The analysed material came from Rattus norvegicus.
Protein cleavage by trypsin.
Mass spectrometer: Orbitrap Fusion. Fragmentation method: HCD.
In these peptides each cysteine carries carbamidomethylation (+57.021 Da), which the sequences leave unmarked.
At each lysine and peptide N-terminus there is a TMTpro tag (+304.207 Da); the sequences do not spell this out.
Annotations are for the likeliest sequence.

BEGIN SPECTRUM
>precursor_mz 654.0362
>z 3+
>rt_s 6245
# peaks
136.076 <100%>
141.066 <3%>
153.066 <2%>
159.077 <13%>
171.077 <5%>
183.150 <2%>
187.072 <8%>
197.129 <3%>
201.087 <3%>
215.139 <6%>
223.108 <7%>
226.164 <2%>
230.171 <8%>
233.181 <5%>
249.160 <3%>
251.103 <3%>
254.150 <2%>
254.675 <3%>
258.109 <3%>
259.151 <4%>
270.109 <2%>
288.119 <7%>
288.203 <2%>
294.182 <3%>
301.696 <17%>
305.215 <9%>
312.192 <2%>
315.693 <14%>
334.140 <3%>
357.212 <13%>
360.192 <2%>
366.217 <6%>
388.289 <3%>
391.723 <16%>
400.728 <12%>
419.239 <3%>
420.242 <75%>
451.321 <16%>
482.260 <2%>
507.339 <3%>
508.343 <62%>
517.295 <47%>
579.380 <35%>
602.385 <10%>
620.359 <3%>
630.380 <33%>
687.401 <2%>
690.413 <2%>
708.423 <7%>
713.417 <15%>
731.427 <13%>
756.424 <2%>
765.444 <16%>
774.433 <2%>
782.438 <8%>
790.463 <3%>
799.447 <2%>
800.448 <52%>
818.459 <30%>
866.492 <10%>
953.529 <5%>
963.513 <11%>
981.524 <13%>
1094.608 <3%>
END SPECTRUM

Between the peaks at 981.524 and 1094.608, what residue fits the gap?
The gap comes to 113.084. The residue that fits is leucine or isoleucine (L/I), residue mass 113.084.

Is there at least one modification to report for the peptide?
No.

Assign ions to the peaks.
imm Y: 136.076
int TG-18: 141.066
int TG: 159.077
int GE: 187.072
int IT-18: 197.129
int EA: 201.087
int IT: 215.139
int SY-28: 223.108
y1^2+: 226.164
int SY: 251.103
y2^2+: 254.675
int GEA: 258.109
int TGE-18: 270.109
int TGE: 288.119
int PIT-18: 294.182
whole tag: 305.215
int PIT: 312.192
b1: 420.242
y1: 451.321
y2: 508.343
b2: 517.295
y3: 579.380
a3: 602.385
b3: 630.380
y4-18: 690.413
y4: 708.423
b4-18: 713.417
b4: 731.427
y5: 765.444
a5: 790.463
b5-18: 800.448
b5: 818.459
y6: 866.492
a6: 953.529
b6-18: 963.513
b6: 981.524
b7: 1094.608

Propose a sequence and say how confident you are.
DPITSYLTGEAGK
Match confidence: near certain

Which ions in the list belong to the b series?
b1, b2, b3, b4, b5, b6 and b7.

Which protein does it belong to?
Ankyrin-3 (Ank3, O70511), residues 2481 to 2493 (not unique: other genes encoding it, 1).

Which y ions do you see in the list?
y1, y2, y3, y4, y5 and y6.